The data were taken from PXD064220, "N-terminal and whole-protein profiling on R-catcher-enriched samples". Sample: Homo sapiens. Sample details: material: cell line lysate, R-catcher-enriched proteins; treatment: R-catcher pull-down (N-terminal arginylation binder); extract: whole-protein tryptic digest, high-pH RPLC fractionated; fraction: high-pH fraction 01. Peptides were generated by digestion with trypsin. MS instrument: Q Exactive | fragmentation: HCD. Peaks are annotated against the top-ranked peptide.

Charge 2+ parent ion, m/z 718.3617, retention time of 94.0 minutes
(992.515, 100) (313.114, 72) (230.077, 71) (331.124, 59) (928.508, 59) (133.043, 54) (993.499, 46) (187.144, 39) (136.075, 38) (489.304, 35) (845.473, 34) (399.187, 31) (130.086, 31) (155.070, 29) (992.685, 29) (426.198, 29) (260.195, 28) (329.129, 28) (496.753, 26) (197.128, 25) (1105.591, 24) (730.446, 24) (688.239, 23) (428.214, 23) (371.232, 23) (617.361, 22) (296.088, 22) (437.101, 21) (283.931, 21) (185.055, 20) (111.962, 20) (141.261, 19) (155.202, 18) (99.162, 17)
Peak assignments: 992.515 y8 | 313.114 b3-H2O | 230.077 b2 | 331.124 b3 | 928.508 y8-CH4SO | 489.304 y4 | 845.473 y7 | 130.086 y1-NH3 | 426.198 b4-H2O | 260.195 y2 | 496.753 y8++ | 1105.591 y9 | 730.446 y6 | 371.232 y3-NH3 | 617.361 y5
Best match: DNTIM(ox)DLQTQLK
Reliability: 99%
Elemental formula: C59H102N16O23S | Monoisotopic mass: 1434.7024 Da | Error: +4.5 ppm | Backbone bonds with an ion: 8 of 11 | Protein: ELKS/Rab6-interacting/CAST family member 1 (ERC1, Q8IUD2) | Location: 148-159 | Measured neutral mass: 1434.709 Da